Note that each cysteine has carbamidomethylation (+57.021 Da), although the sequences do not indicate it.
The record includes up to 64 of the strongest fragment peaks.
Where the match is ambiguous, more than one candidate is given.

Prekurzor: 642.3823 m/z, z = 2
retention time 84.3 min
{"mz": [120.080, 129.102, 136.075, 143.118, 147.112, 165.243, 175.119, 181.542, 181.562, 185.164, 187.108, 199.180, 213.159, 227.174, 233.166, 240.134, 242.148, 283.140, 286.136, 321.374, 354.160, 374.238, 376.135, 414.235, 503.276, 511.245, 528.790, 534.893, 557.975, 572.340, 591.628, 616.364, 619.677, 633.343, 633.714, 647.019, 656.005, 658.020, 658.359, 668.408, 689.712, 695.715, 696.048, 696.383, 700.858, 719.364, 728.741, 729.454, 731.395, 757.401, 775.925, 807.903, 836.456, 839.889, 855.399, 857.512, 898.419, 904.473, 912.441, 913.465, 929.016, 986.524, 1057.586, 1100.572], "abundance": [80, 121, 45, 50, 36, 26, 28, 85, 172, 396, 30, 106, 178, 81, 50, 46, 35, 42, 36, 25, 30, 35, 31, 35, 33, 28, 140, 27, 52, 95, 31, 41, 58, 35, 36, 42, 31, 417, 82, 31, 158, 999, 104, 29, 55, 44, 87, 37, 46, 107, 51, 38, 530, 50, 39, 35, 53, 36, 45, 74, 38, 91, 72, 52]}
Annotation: y1 at 147.112, y3 at 374.238, y4 at 503.276, y5 at 616.364, y6 at 729.454, y7 at 857.512, y9 at 1057.586, b2 at 227.174, y1-18 at 129.102, a2 at 199.180
Candidate: LLEAQILEVQK (0.90)
Modified residues: none; Calculated monoisotopic mass: 1282.7497 Da; Source protein: GRIP and coiled-coil domain-containing protein 2 (Gcc2, Q8CHG3); Residues: 1076-1086; Precursor neutral mass: 1282.750 Da; Residues whose order the peaks leave open: E3-A4, V9-Q10

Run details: Sample: Mus musculus. Conditions of this sample: strain: immortalized bone-marrow-derived macrophages (iBMDM); material: cells; genotype: wild type; treatment: Pam3CSK4 priming then transfected Kdo2-lipid A (double stimulation); time: 6 h priming then 24 h transfection. Protein cleavage by trypsin. The fragmentation method was HCD, and the measurements were made on LTQ Orbitrap Elite.